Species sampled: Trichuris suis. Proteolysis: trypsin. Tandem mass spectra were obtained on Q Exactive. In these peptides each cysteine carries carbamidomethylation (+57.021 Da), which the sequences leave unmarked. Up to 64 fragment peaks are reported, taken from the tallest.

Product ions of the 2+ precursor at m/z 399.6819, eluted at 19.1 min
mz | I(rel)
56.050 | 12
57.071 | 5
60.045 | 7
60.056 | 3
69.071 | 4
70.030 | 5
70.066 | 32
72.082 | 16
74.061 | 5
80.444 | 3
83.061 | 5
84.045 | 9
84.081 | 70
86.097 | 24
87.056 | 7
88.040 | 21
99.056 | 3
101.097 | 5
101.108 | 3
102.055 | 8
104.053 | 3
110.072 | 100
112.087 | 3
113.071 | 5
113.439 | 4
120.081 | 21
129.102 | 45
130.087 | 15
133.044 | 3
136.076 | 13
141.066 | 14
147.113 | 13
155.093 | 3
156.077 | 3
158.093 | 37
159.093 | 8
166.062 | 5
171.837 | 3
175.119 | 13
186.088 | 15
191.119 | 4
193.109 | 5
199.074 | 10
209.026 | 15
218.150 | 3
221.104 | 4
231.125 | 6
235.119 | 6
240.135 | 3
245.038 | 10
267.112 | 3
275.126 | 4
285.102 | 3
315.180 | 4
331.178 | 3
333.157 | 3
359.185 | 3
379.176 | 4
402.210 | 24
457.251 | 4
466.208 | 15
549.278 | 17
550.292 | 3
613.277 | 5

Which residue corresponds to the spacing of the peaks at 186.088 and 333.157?
The step is 147.069; phenylalanine (F) has residue mass 147.068 and matches it.

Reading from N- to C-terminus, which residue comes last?
It is arginine (R).

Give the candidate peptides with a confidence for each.
NAFSGM(ox)R [probable]

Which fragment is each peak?
S immonium = 60.045, a1 = 87.056, M immonium = 104.053, R-NH3 immonium = 112.087, F immonium = 120.081, a2 = 158.093, y1 = 175.119, b2 = 186.088, y3-CH4SO = 315.180, b3 = 333.157, y3 = 379.176, y4-CH4SO = 402.210, y4 = 466.208, y5-CH4SO = 549.278, y5 = 613.277

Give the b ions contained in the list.
b2 and b3.

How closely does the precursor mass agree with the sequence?
The error is +0.3 ppm relative to the theoretical m/z of 399.6818.